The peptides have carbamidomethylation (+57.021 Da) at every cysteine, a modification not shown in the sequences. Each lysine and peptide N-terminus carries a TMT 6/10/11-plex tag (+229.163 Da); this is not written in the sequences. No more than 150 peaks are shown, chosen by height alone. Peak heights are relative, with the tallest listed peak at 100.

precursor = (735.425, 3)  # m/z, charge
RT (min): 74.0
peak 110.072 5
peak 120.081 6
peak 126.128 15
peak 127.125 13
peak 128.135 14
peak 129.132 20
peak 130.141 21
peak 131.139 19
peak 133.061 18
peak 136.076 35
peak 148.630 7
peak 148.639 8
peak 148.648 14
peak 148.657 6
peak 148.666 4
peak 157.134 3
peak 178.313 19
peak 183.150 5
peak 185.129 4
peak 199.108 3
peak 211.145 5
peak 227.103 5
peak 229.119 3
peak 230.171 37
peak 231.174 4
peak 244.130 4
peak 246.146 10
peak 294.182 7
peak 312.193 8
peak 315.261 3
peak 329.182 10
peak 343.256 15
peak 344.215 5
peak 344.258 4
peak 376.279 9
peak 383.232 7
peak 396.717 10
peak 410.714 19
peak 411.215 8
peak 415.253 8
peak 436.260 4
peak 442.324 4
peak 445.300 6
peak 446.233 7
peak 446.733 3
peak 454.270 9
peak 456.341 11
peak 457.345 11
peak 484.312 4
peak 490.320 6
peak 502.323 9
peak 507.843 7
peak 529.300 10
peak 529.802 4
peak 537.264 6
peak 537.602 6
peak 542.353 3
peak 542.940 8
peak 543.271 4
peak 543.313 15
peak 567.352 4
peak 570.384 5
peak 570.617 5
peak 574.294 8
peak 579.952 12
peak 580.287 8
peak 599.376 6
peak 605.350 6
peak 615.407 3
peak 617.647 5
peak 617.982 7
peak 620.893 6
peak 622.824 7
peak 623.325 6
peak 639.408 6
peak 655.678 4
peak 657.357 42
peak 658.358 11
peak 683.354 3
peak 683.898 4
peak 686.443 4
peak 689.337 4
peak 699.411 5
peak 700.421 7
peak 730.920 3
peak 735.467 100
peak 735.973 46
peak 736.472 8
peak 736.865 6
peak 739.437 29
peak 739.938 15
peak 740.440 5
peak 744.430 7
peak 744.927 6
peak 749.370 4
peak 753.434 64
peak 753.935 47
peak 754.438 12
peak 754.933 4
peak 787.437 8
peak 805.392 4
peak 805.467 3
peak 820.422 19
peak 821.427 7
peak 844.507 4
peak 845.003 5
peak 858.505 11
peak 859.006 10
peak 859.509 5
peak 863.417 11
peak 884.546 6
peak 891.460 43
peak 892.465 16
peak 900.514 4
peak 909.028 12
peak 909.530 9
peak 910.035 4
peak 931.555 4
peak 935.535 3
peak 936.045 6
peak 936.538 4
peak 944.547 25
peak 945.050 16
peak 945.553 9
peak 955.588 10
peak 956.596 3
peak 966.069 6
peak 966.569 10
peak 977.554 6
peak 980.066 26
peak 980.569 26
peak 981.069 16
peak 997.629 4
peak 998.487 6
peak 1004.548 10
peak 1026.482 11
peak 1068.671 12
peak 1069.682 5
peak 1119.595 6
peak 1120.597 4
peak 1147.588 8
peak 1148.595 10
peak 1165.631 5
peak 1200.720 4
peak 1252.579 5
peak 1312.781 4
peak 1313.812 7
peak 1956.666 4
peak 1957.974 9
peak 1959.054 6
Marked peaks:
- reporter ion, 126.128
- reporter ion, 127.125
- reporter ion, 128.135
- reporter ion, 129.132
- reporter ion, 130.141
- reporter ion, 131.139
- y1, 133.061
- Y immonium, 136.076
- y2-17, 229.119
- cleaved tag, 230.171
- cleaved tag+i, 231.174
- internal TAA, 244.130
- y2, 246.146
- internal PLT-18, 294.182
- internal PLT, 312.193
- b1, 344.215
- internal PLTA, 383.232
- b2, 415.253
- internal PLTAA, 454.270
- internal GSK-18, 484.312
- internal GSK, 502.323
- internal SKP, 542.353
- b3, 543.313
- internal PLTAAL, 567.352
- internal GSKP, 599.376
- internal IGSK, 615.407
- b4, 657.357
- b4+i, 658.358
- y7, 699.411
- b10-18^2, 744.430
- b10-18^2+i, 744.927
- b10^2, 753.434
- b10^2+i, 753.935
- b10^2+2i, 754.438
- b10^2+3i, 754.933
- b5, 820.422
- b5+i, 821.427
- b12^2, 858.505
- b12^2+i, 859.006
- b12^2+2i, 859.509
- b6, 891.460
- b6+i, 892.465
- b13-17^2, 900.514
- b13^2, 909.028
- b13^2+i, 909.530
- b13^2+2i, 910.035
- b14-18^2, 935.535
- b14^2, 944.547
- b14^2+i, 945.050
- b14^2+2i, 945.553
- b15^2, 980.066
- b15^2+i, 980.569
- b15^2+2i, 981.069
- b7, 1004.548
- b9, 1148.595
- y10, 1200.720
- y11, 1313.812
Putative peptide: NAQNYAIGSKPLTAALN (0.90)
Share of listed intensity explained: 51%; Bonds covered: 14 of 16; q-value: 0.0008; Neutral mass: 2203.253 Da; Termini: one end was not made by the enzyme

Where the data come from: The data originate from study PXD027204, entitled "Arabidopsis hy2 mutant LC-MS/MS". Source species: Arabidopsis thaliana. Sample details: strain: Col-4; material: seedlings; genotype: wild type; medium: half-strength Murashige and Skoog, 1% sucrose, agar; fraction: 5. The peptides come from proteins digested with trypsin. Spectra from Orbitrap Fusion Lumos, fragmentation method HCD.